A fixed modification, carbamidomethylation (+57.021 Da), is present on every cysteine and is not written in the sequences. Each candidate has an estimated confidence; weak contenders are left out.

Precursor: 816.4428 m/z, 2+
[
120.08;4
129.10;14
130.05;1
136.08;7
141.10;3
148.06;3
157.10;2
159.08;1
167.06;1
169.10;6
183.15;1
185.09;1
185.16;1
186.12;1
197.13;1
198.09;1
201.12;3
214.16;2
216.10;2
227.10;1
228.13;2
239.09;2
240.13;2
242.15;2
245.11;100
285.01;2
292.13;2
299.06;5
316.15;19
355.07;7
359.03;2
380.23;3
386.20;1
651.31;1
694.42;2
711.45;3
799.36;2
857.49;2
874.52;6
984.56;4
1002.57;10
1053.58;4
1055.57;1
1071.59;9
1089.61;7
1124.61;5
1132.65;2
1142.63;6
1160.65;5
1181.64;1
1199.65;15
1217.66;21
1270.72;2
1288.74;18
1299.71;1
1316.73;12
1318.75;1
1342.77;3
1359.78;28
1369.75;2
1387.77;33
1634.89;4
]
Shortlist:
  QLIRSLYQSAGVAPE: 0.99
Chemical formula: C72H118N20O23
Precursor error: +1.9 ppm
Intensity explained: 86%
Bond coverage: 10 of 14
Source protein: Fatty acid synthase (FASN, P49327)
Position in protein: 271-285
Observed mass: 1630.871 Da
Annotation: 129.10 (int. GV-CO), 130.05 (y1-H2O), 136.08 (Y immonium), 141.10 (int. AP-CO), 148.06 (y1), 157.10 (int. GV), 159.08 (int. SA), 169.10 (int. AP), 198.09 (int. QS-H2O), 201.12 (int. SL), 214.16 (a2), 216.10 (int. QS), 227.10 (y2-H2O), 228.13 (int. AGV), 242.15 (b2), 245.11 (y2), 292.13 (int. YQ), 316.15 (y3), 694.42 (b6-NH3), 711.45 (b6), 857.49 (b7-NH3), 874.52 (b7), 984.56 (b8-H2O), 1002.57 (b8), 1071.59 (b9-H2O), 1089.61 (b9), 1132.65 (a10), 1142.63 (b10-H2O), 1160.65 (b10), 1199.65 (b11-H2O), 1217.66 (b11), 1288.74 (a12), 1299.71 (b12-NH3), 1316.73 (b12), 1359.78 (a13), 1369.75 (b13-H2O), 1387.77 (b13)

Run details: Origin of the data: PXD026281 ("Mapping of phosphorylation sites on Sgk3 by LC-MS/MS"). The sample under study is from Homo sapiens. The sample: strain: HEK 293T cells (expression host); material: purified recombinant Sgk3 protein; extract: GluC digest. The protease here was Glu-C. Data acquired on Q Exactive. The peak lists were processed by MaxQuant, which moves fragments of known charge to their 1+ m/z.